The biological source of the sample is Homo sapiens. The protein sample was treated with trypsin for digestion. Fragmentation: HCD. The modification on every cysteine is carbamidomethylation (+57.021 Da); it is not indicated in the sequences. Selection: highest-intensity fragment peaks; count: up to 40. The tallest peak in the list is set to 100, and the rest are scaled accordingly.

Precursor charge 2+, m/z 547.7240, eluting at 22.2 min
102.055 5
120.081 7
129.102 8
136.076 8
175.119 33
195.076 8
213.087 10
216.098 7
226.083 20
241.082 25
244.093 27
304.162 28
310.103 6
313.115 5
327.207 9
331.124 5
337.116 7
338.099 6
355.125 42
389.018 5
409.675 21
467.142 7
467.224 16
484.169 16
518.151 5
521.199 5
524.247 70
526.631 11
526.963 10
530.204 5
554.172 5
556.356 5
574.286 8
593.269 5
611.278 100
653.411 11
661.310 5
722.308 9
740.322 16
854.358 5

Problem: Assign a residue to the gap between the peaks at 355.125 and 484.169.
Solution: The residue mass of glutamate (E) is 129.043, which matches the gap of 129.044.

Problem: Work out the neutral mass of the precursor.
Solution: Computed: 1093.433 Da. Method: (m/z − 1.00728) × 2.

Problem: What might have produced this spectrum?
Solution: (-17.03)-QENESGYER
Match confidence: 99%

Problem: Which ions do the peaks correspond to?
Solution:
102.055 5 immonium E
120.081 7 unknown
129.102 8 unknown
136.076 8 immonium Y
175.119 33 y(1)
195.076 8 unknown
213.087 10 a(2)
216.098 7 EN-CO internal
226.083 20 EN-H2O internal
241.082 25 b(2)
244.093 27 EN internal
304.162 28 y(2)
310.103 6 unknown
313.115 5 NES-H2O internal
327.207 9 unknown
331.124 5 NES internal
337.116 7 b(3)-H2O
338.099 6 b(3)-NH3
355.125 42 b(3)
389.018 5 unknown
409.675 21 unknown
467.142 7 b(4)-NH3
467.224 16 y(3)
484.169 16 b(4)
518.151 5 unknown
521.199 5 unknown
524.247 70 y(4)
526.631 11 unknown
526.963 10 unknown
530.204 5 unknown
554.172 5 b(5)-NH3
556.356 5 unknown
574.286 8 unknown
593.269 5 y(5)-H2O
611.278 100 y(5)
653.411 11 unknown
661.310 5 unknown
722.308 9 y(6)-H2O
740.322 16 y(6)
854.358 5 y(7)

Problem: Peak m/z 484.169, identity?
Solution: The peak at m/z 484.169 is the ion b(4), which here means the first 4 residues (QENE), charge 1+.

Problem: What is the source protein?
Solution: Heterogeneous nuclear ribonucleoprotein U-like protein 1 (HNRNPUL1, Q9BUJ2), residues 118 to 126.

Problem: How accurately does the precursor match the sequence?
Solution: Error in ppm: +2.0 (calculated m/z 547.7229).

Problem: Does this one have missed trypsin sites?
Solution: Zero.